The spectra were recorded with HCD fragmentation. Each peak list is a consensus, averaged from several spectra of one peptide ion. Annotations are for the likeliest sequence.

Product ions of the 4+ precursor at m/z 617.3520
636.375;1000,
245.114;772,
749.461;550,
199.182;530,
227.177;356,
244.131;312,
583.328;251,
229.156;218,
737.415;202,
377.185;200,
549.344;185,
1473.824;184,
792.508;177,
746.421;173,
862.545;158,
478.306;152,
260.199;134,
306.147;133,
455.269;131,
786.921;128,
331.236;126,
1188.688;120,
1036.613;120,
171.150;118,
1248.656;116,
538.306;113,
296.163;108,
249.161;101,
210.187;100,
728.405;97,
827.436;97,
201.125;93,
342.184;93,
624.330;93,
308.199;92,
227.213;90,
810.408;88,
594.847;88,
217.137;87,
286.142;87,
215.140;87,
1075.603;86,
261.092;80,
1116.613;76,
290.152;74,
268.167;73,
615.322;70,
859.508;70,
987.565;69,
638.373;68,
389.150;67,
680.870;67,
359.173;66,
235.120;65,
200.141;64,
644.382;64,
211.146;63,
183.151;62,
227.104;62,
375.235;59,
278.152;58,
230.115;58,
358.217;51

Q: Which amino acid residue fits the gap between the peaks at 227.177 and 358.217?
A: Gap of 131.040 observed, consistent with residue mass 131.040 for methionine (M).

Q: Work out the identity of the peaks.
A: 183.151 -> int. LP-CO, 199.182 -> a2, 201.125 -> int. IS, 211.146 -> int. LP, 227.177 -> b2, 235.120 -> int. PH, 260.199 -> y2, 261.092 -> int. ME, 286.142 -> int. VEG, 290.152 -> int. AFA, 306.147 -> int. SAF, 331.236 -> y3, 358.217 -> b3, 375.235 -> y7++, 377.185 -> int. SAFA, 389.150 -> int. MEQ, 478.306 -> y4, 538.306 -> b9++, 549.344 -> y5, 594.847 -> b10++, 615.322 -> b5, 636.375 -> y6, 644.382 -> b11++, 728.405 -> b6, 737.415 -> b13++, 749.461 -> y7, 862.545 -> y8, 1075.603 -> b9, 1188.688 -> b10, 1473.824 -> b13

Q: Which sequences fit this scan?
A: LLMEQLPHLLVEGMLISAFALK
Match confidence: very high, 99%